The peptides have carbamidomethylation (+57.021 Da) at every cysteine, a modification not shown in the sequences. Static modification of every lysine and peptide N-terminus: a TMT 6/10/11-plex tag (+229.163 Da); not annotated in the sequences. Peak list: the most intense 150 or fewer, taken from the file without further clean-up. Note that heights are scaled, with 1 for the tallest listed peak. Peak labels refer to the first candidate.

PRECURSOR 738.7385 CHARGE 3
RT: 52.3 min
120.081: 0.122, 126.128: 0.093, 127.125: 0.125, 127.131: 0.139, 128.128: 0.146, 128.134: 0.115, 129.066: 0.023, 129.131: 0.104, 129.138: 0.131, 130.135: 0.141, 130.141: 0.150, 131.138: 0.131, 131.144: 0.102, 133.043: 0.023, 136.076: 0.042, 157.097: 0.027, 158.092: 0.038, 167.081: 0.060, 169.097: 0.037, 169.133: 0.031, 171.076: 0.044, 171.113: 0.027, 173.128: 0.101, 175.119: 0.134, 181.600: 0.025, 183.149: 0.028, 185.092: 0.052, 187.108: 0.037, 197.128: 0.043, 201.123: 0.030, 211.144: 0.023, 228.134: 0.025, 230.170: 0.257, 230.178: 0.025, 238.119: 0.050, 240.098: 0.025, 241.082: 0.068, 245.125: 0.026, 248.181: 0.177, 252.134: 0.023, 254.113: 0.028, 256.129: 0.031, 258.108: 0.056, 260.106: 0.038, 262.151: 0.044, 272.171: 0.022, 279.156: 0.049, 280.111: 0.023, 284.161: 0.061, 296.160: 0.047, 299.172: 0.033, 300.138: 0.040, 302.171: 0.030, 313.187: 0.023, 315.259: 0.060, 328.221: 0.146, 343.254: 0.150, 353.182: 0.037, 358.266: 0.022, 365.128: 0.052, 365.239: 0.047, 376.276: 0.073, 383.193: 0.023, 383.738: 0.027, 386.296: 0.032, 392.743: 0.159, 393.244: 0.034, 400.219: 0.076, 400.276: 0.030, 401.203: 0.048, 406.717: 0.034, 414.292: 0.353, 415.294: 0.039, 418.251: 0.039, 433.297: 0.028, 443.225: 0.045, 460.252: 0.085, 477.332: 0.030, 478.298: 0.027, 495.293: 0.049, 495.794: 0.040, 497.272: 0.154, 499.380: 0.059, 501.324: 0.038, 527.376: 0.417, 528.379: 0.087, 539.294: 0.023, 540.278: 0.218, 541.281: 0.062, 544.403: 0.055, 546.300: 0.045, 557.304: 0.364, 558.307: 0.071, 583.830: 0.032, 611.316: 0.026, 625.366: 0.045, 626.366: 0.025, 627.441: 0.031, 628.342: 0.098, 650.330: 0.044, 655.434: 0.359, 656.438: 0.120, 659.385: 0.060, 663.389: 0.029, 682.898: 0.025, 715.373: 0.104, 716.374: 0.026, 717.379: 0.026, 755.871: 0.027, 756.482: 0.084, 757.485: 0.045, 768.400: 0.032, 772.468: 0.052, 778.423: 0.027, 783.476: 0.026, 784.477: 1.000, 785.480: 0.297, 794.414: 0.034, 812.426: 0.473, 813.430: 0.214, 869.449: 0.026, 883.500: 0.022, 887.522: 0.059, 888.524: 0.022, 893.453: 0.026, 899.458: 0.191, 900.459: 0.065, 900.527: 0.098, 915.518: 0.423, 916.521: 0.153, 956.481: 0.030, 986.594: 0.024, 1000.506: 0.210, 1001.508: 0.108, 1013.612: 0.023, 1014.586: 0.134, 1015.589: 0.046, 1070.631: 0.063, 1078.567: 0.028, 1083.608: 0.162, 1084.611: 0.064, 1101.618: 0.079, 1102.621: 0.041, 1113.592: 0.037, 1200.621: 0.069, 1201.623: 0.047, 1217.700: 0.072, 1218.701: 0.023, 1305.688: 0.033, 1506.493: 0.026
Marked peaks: 175.119: y1, 262.151: y2, 460.252: y4, 557.304: y5, 279.156: y5++, 628.342: y6, 715.373: y7, 812.426: y8, 406.717: y8++, 899.458: y9, 1000.506: y10, 1113.592: y11, 1200.621: y12, 343.254: b1, 414.292: b2, 527.376: b3, 655.434: b4, 784.477: b5, 915.518: b6, 1014.586: b7, 1101.618: b8, 158.092: y1-NH3, 245.125: y2-NH3, 443.225: y4-NH3, 539.294: y5-H2O, 540.278: y5-NH3, 611.316: y6-NH3, 794.414: y8-H2O, 1083.608: b8-H2O, 315.259: a1, 386.296: a2, 499.380: a3, 627.441: a4, 756.482: a5, 887.522: a6, 986.594: a7, 157.097: int. SP-CO, 167.081: int. SP-H2O, 169.097: int. AP, 173.128: int. SL-CO, 185.092: int. SP, 187.108: int. VS, 201.123: int. SL, 238.119: int. PSA-H2O, 240.098: int. QE-H2O, 256.129: int. PSA, 258.108: int. QE, 284.161: int. SLT-H2O, 296.160: int. PPT, 302.171: int. SLT, 313.187: int. AIQ, 353.182: int. PSAP, 383.193: int. PPTS, 230.170: cleaved tag, 126.128: tag reporter, 127.125: tag reporter, 127.131: tag reporter, 128.128: tag reporter, 128.134: tag reporter, 129.131: tag reporter, 129.138: tag reporter, 130.135: tag reporter, 130.141: tag reporter, 131.138: tag reporter, 131.144: tag reporter, 415.294: b2 M+1, 528.379: b3 M+1, 541.281: y5-NH3 M+1, 558.307: y5 M+1, 656.438: b4 M+1, 716.374: y7 M+1, 757.485: a5 M+1, 785.480: b5 M+1, 813.430: y8 M+1, 888.524: a6 M+1, 900.459: y9 M+1, 916.521: b6 M+1, 1001.508: y10 M+1, 1015.589: b7 M+1, 1084.611: b8-H2O M+1, 1102.621: b8 M+1, 1201.623: y12 M+1
Peptide: LAIQEMVSLTSPSAPPTSR 0.99
Theoretical neutral mass: 2213.1929 Da | Intensity explained: 76% | Bond coverage: 17 of 18 | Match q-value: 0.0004

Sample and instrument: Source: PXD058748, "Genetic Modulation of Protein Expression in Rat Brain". The specimen is from Rattus norvegicus. The sample: material: whole brain. Enzyme used for proteolysis: trypsin. Spectra were recorded on Orbitrap Fusion using HCD fragmentation.